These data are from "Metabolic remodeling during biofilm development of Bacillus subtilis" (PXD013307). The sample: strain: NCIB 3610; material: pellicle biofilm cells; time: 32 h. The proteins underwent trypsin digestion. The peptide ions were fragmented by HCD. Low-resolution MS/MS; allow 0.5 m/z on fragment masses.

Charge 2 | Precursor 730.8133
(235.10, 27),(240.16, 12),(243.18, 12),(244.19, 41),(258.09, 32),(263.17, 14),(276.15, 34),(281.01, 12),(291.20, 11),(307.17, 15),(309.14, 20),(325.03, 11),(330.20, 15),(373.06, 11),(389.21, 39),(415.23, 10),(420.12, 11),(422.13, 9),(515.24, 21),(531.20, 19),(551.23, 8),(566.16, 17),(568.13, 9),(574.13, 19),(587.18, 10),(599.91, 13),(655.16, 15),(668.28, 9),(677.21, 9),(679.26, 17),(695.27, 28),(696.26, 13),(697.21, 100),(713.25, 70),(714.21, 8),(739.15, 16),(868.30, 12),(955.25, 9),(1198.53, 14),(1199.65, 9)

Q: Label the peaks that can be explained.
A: 235.10 -> a2; 244.19 -> y2; 263.17 -> b2; 373.06 -> y3; 599.91 -> y11^2; 668.28 -> y6; 739.15 -> y7; 868.30 -> y8; 1198.53 -> y11; 1199.65 -> y11 iso1

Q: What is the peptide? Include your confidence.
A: MMSDQEAASHEPK (very strong, 99%)